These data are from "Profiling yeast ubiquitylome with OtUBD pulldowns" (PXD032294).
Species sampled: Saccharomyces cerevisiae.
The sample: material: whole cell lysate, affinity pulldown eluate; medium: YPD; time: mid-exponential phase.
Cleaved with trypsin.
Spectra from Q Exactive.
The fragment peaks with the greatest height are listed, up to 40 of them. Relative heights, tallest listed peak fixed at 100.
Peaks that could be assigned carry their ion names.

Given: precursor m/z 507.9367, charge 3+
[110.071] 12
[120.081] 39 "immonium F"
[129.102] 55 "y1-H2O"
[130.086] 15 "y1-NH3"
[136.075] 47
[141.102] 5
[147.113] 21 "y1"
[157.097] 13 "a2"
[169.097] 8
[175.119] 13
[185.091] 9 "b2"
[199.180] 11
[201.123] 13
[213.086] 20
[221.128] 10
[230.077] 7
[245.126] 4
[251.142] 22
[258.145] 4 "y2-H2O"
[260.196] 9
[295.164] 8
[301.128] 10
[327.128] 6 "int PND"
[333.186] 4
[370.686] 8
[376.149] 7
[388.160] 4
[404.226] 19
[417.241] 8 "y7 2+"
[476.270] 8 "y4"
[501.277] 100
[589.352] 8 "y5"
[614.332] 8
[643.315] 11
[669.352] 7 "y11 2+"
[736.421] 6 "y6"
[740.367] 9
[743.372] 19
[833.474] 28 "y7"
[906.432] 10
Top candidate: SPNDFKPFLSIEK 0.99
Matched intensity: 36% | Backbone bonds with an ion: 6 of 12 | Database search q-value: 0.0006 | From protein: Protein STU1 (STU1, P38198) | Residues: 814-826 | Taxon: Saccharomyces cerevisiae | Residues the ladder does not order: S1-P2, N3-K6, S10-E12